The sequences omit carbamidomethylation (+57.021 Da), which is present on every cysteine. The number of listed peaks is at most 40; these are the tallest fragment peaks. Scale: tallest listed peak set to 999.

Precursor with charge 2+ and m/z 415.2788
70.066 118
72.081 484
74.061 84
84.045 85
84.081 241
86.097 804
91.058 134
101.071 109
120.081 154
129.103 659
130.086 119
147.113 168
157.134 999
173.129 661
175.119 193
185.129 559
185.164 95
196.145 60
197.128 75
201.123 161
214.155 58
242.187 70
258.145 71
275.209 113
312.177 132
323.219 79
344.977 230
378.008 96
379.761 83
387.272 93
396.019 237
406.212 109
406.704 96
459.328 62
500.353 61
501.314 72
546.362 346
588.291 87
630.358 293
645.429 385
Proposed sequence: ALVSALKK
How sure: 0.99
Calculated mass: 828.5433 Da
Matched intensity: 60%
Backbone bonds with an ion: 6 of 7
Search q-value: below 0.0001
Source protein: Dihydrolipoyllysine-residue acetyltransferase component of pyruvate dehydrogenase complex (pdhC, Q59821)
Location: 264-271
Precursor neutral mass: 828.543 Da
Peaks accounted for:
70.066 118 unknown
72.081 484 imm. V
74.061 84 unknown
84.045 85 unknown
84.081 241 imm. K-NH3
86.097 804 imm. L/I
91.058 134 unknown
101.071 109 unknown
120.081 154 unknown
129.103 659 y1-H2O+
130.086 119 y1-NH3+
147.113 168 y1+
157.134 999 a2+
173.129 661 unknown
175.119 193 unknown
185.129 559 b2+
185.164 95 unknown
196.145 60 unknown
197.128 75 unknown
201.123 161 unknown
214.155 58 unknown
242.187 70 internal LK
258.145 71 internal VSA
275.209 113 y2+
312.177 132 unknown
323.219 79 y6++
344.977 230 unknown
378.008 96 unknown
379.761 83 y7++
387.272 93 unknown
396.019 237 unknown
406.212 109 unknown
406.704 96 unknown
459.328 62 y4+
500.353 61 unknown
501.314 72 unknown
546.362 346 y5+
588.291 87 unknown
630.358 293 unknown
645.429 385 y6+

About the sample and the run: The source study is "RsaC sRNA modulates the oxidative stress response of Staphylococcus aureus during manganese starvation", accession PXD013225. Species sampled: Staphylococcus aureus. Sample conditions: material: cytoplasmic proteins; method: label-free nanoLC-MS/MS. Cleavage enzyme: trypsin.